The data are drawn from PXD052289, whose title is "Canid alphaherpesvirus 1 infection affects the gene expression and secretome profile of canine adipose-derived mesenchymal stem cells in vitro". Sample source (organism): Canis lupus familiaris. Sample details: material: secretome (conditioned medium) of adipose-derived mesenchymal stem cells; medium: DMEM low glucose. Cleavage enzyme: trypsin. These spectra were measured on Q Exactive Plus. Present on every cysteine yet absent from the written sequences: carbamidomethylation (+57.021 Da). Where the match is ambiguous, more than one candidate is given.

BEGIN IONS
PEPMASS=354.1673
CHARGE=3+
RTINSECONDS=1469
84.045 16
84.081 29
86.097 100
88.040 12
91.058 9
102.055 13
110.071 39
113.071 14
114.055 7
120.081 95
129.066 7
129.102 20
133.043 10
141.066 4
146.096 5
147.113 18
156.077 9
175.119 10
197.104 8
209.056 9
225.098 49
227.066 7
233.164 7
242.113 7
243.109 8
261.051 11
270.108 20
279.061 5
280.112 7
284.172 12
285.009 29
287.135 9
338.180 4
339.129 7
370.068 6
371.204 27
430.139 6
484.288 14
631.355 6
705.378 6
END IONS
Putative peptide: [Delta:H(2)C(2)]-NECFLSHK
Confidence in the match: highly likely, 85%
Modifications: an acetaldehyde adduct on the N-terminus
Matched intensity: 75%
Bonds covered: 7 of 7
From protein: Albumin (ALB, P02769)
Position in protein: 123-130
Neutral mass: 1059.480 Da
Stretches of unproven order: none
Peak identities:
ion	m/z
y1	147.11
y2	284.17
y3	371.20
y4	484.29
y5	631.36
b1	141.07
b2	270.11
b3	430.14
y1-H2O	129.10
a1	113.07
a2	242.11
internal SH-CO	197.10
internal SH	225.10
internal LSH	338.18
Imm-E-H2O	84.05
Imm-K-NH3	84.08
Imm-L/I	86.10
Imm-E	102.06
Imm-H	110.07
Imm-F	120.08
Imm-C(cam)	133.04